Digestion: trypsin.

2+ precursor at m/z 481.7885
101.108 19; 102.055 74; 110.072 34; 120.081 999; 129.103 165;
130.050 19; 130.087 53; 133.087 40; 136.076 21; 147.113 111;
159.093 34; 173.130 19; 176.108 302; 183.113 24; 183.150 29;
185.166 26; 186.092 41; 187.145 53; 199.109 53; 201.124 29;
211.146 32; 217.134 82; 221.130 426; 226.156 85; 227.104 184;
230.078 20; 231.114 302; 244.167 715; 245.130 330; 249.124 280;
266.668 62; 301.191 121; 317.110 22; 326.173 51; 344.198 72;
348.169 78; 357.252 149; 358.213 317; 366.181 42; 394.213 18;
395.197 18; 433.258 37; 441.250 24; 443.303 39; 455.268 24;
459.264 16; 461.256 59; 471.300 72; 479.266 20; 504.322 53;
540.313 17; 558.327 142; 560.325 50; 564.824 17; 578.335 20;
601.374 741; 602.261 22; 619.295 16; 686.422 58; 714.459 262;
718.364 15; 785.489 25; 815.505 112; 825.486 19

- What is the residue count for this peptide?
  Length: 8 residues.

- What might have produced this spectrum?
  1. FTIPFLPK - very strong

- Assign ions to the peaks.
  101.108 imm(K)
120.081 imm(F)
129.103 y1-H2O+
130.087 y1-NH3+
147.113 y1+
183.150 int(IP-CO)
211.146 int(IP)
217.134 int(PF-CO)
221.130 a2+
226.156 y2-H2O+
231.114 b2-H2O+
244.167 y2+
245.130 int(PF)
249.124 b2+
301.191 y5++
344.198 b3-H2O+
357.252 y3+
358.213 int(IPF)
441.250 b4-H2O+
455.268 int(PFLP)
459.264 b4+
471.300 int(IPFL)
504.322 y4+
601.374 y5+
714.459 y6+
815.505 y7+

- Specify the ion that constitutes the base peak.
  The peak at m/z 120.081 is imm(F): the immonium ion of phenylalanine.

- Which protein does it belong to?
  Mitochondrial inner membrane protein SHH4 (SHH4, Q06236), residues 24 to 31.

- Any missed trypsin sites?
  No site was missed.